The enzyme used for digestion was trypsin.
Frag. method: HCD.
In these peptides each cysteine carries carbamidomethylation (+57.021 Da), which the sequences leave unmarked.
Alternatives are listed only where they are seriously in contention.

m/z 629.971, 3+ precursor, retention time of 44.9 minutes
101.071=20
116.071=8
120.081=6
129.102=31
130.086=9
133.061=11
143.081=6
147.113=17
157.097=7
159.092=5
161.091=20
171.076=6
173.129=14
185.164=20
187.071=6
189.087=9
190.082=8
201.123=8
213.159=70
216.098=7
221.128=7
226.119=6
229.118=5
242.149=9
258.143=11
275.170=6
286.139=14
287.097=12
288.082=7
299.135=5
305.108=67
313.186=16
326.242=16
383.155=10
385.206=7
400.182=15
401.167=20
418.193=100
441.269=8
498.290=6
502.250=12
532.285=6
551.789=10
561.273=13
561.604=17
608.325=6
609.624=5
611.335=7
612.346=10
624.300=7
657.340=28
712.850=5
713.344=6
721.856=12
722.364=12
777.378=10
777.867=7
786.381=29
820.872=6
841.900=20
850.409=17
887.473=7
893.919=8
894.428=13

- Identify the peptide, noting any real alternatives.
  TSQEEPVRYHEAWQK
Confidence in the match: 99%

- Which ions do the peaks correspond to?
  {"y1 +K": 147.113, "y2 +Q": 275.170, "y4 +AW": 532.285, "y10 2+": 657.340, "y11 2+ +E": 721.856, "y12 2+ +E": 786.381, "y13 2+ +Q": 850.409, "y14 2+ +S": 893.919, "b2 +TS": 189.087, "y1-H2O": 129.102, "y1-NH3": 130.086, "y2-NH3": 258.143, "y11-H2O 2+": 712.850, "y11-NH3 2+": 713.344, "y12-H2O 2+": 777.378, "y12-NH3 2+": 777.867, "y13-NH3 2+": 841.900, "b2-H2O": 171.076, "b3-H2O": 299.135, "a2": 161.091, "prec-NH3 3+": 624.300, "Imm-Q": 101.071, "Imm-W": 159.092, "y11 2+ isotope": 722.364, "y14 2+ isotope": 894.428}

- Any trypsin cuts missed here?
  The number of missed sites is 1: after R8.

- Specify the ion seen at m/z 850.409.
  m/z 850.409 is identified as y13 2+, representing the last 13 residues (QEEPVRYHEAWQK), charge 2+.

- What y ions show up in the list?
  y1, y2, y4, y10, y11, y12, y13 and y14.

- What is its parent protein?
  CTP synthase 1 (CTPS1, P17812), residues 346 to 360.